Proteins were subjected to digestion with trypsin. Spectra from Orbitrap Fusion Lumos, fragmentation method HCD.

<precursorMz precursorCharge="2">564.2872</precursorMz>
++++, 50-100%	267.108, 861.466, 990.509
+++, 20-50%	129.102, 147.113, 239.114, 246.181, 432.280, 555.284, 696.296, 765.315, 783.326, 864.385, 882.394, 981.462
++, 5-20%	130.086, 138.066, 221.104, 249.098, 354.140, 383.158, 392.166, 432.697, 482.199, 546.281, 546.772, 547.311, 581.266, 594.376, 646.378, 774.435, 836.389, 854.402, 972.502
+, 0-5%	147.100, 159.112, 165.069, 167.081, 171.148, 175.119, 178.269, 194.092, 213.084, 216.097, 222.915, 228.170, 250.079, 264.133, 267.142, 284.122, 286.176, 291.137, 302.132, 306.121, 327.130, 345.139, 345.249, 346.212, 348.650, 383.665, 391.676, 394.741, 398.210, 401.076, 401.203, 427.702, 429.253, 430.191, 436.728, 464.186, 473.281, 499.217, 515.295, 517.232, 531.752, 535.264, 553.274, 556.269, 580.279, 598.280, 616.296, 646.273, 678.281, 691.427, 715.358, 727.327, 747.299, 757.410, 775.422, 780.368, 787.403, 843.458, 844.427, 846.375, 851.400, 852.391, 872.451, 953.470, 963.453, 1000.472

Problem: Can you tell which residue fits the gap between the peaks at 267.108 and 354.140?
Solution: Peak-to-peak difference 87.032; matches serine (S), residue mass 87.032.

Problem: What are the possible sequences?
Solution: HESQVDSVVK
Reliability: 99%

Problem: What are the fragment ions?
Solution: 147.113 [y1] | 246.181 [y2] | 345.249 [y3] | 432.280 [y4] | 547.311 [y5] | 646.378 [y6] | 774.435 [y7] | 861.466 [y8] | 990.509 [y9] | 267.108 [b2] | 354.140 [b3] | 482.199 [b4] | 581.266 [b5] | 291.137 [b5²⁺] | 696.296 [b6] | 348.650 [b6²⁺] | 783.326 [b7] | 392.166 [b7²⁺] | 882.394 [b8] | 981.462 [b9] | 129.102 [y1-H2O] | 130.086 [y1-NH3] | 228.170 [y2-H2O] | 757.410 [y7-NH3] | 843.458 [y8-H2O] | 972.502 [y9-H2O] | 249.098 [b2-H2O] | 464.186 [b4-H2O] | 678.281 [b6-H2O] | 765.315 [b7-H2O] | 383.158 [b7-H2O²⁺] | 864.385 [b8-H2O] | 432.697 [b8-H2O²⁺] | 963.453 [b9-H2O] | 239.114 [a2] | 553.274 [a5] | 854.402 [a8] | 953.470 [a9] | 555.284 [precursor-H2O²⁺] | 216.097 [int. SQ] | 284.122 [int. VDS-H2O] | 286.176 [int. SVV] | 302.132 [int. VDS] | 327.130 [int. ESQ-H2O] | 345.139 [int. ESQ] | 401.203 [int. VDSV] | 430.191 [int. SQVD]

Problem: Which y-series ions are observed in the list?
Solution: y1, y2, y3, y4, y5, y6, y7, y8 and y9.

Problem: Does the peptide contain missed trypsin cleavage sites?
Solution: None were missed.

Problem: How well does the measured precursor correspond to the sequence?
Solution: theoretical_mz=564.2882; error=-1.8 ppm.